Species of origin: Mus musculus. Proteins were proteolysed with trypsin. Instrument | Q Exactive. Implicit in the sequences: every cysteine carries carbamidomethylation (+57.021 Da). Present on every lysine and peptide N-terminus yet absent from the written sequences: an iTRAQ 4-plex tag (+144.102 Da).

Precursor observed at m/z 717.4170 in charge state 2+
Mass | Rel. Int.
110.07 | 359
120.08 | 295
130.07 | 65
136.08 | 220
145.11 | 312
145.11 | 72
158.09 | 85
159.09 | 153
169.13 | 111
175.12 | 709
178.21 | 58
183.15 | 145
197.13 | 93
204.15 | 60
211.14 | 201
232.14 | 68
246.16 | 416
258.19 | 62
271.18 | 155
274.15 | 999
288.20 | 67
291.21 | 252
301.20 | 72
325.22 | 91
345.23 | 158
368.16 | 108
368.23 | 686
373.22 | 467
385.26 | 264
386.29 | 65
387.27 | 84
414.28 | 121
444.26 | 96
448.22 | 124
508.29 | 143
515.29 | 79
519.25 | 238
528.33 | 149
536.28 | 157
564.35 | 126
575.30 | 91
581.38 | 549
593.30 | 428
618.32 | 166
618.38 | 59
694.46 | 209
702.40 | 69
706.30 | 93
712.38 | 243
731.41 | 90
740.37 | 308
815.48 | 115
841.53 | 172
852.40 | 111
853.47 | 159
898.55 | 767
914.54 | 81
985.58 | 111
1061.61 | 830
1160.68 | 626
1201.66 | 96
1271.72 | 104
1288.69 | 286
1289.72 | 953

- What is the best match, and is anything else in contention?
  EVYGFLPVPLR - very strong, 99%

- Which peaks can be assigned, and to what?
  175.12  y1 +R
288.20  y2 +L
385.26  y3 +P
581.38  y5 +PV
694.46  y6 +L
841.53  y7 +F
898.55  y8 +G
1061.61  y9 +Y
1160.68  y10 +V
274.15  b1 +E
373.22  b2 +V
536.28  b3 +Y
593.30  b4 +G
740.37  b5 +F
853.47  b6 +L
158.09  y1-NH3
271.18  y2-NH3
368.23  y3-NH3
564.35  y5-NH3
575.30  b4-H2O
246.16  a1
345.23  a2
508.29  a3
712.38  a5
169.13  PV-CO internal
183.15  LP-CO internal
197.13  PV internal
211.14  LP internal
368.16  YGF internal
120.08  immonium F
136.08  immonium Y
145.11  whole tag

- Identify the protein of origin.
  Procollagen galactosyltransferase 1 (Colgalt1, Q8K297), residues 281 to 291.